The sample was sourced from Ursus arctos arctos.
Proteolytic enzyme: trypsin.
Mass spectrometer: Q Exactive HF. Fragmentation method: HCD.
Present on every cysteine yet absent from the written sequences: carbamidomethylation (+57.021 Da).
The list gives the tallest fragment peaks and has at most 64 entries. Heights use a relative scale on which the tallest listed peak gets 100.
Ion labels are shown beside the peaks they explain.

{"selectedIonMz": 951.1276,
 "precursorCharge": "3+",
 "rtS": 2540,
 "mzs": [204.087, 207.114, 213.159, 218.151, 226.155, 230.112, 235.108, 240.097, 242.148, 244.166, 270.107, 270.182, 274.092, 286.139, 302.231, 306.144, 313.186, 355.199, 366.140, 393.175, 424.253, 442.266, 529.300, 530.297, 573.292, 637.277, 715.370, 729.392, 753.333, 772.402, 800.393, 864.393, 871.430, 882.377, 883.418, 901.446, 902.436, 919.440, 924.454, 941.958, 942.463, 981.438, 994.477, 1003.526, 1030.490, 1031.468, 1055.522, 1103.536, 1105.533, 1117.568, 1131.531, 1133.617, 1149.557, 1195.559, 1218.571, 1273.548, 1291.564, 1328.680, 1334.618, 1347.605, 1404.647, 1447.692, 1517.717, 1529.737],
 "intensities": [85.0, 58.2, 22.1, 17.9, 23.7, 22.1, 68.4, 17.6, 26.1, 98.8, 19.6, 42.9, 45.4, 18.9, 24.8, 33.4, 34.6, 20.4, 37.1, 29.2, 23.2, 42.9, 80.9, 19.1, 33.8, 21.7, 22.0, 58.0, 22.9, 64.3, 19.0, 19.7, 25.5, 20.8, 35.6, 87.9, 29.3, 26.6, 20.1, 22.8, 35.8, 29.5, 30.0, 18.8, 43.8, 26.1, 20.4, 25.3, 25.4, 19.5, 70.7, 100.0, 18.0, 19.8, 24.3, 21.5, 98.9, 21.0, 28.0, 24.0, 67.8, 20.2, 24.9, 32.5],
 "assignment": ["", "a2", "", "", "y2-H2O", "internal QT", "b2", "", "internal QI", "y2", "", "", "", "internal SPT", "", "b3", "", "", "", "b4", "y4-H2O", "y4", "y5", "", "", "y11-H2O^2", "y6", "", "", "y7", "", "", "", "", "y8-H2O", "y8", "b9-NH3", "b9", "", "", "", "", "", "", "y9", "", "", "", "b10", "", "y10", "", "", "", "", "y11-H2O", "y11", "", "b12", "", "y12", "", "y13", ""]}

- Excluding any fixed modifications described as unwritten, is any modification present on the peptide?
  No modifications to list.

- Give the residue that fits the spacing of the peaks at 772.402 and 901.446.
  Spacing 129.044 -> glutamate (E), residue mass 129.043.

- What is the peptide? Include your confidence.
  SFASPSQTLWTQIICTEEGWSPTPK (near certain, 99%)

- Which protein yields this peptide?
  Sushi domain-containing protein (A0A452QF79, Ursus americanus), residues 58 to 82.

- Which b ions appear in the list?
  b2, b3, b4, b9, b10 and b12.